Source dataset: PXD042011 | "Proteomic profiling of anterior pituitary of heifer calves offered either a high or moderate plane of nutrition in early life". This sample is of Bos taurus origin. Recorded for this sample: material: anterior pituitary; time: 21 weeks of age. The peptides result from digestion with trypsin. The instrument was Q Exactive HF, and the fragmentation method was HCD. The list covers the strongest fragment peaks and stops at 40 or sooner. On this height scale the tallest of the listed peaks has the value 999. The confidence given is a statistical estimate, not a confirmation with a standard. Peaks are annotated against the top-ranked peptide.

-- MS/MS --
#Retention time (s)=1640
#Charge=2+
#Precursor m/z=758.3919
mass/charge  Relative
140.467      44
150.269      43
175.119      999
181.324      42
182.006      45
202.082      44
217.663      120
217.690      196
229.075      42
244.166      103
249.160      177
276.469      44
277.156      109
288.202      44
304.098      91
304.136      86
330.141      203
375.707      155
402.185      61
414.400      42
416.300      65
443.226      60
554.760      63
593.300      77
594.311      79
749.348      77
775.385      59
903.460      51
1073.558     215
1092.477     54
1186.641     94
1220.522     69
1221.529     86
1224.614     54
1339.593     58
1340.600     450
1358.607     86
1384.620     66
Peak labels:
* 416.300 = y3
* 903.460 = y7
* 1073.558 = y9
* 1186.641 = y10
* 202.082 = b2
* 330.141 = b3
* 443.226 = b4
Best candidate: (+57.02)-SGQLGLQDEDLRK, probability 65%
Measured neutral mass: 1514.769 Da